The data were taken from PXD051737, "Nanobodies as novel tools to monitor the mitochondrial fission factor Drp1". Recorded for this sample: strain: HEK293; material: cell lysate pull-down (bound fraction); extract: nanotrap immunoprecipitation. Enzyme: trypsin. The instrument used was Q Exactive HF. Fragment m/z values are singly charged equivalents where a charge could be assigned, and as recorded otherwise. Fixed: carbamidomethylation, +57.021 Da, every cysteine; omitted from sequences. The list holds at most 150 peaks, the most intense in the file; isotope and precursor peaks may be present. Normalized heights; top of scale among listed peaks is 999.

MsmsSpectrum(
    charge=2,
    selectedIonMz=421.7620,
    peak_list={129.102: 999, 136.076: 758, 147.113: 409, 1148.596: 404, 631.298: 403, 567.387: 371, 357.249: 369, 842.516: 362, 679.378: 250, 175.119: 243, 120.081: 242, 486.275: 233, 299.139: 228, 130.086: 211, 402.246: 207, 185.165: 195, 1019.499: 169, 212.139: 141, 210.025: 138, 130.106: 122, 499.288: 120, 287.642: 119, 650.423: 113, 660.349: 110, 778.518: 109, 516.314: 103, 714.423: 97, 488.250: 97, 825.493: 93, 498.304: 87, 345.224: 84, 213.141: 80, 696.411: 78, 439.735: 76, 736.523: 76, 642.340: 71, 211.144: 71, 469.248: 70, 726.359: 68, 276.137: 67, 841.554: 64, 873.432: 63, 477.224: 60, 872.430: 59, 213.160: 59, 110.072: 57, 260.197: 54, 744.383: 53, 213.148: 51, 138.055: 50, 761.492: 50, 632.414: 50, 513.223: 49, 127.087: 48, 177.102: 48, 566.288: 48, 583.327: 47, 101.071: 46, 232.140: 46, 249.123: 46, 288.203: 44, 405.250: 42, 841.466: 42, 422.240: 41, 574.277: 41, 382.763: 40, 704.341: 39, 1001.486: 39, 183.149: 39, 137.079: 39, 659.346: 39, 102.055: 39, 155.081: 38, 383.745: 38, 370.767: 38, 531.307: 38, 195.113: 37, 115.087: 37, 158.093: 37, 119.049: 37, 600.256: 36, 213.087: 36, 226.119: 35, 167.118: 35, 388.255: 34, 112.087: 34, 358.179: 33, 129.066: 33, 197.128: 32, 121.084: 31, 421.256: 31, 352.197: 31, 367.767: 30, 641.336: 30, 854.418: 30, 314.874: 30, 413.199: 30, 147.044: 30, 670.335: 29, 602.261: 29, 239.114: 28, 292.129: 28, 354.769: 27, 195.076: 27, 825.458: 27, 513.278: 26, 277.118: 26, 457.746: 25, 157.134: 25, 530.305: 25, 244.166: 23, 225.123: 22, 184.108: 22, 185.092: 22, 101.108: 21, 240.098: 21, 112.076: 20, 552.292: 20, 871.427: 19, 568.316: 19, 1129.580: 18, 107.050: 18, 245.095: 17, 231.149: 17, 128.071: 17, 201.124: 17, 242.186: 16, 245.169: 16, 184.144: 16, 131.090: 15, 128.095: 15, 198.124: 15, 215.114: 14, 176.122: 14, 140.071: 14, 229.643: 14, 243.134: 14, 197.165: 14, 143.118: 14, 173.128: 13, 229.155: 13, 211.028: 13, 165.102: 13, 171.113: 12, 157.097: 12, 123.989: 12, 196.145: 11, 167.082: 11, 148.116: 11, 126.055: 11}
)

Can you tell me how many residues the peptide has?
7 residues long.

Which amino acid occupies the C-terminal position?
That is lysine (K).

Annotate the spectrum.
m/z 129.102: y1-H2O
m/z 147.113: y1
m/z 567.387: y5
m/z 357.249: y3
m/z 842.516: prec
m/z 486.275: b4
m/z 130.086: y1-NH3
m/z 212.139: b2-CH4SO
m/z 130.106: y1-H2O 13C
m/z 650.423: y6-CH4SO
m/z 714.423: y6
m/z 696.411: b6
m/z 469.248: b4-NH3
m/z 276.137: b2
m/z 260.197: y2
m/z 632.414: b6-CH4SO
m/z 583.327: b5
m/z 358.179: internal M[Oxidation]PL
m/z 101.108: a1
m/z 242.186: y2-H2O
m/z 131.090: y1-NH3 13C
m/z 148.116: y1 13C

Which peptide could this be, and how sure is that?
KM[Oxidation]PLPLK - almost certain

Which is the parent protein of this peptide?
Phenylalanine--tRNA ligase beta subunit (FARSB, Q9NSD9), residues 467 to 473.

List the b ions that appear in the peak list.
b2, b4, b5 and b6.

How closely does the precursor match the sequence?
The computed m/z is 421.7620; the error is therefore -0.1 ppm.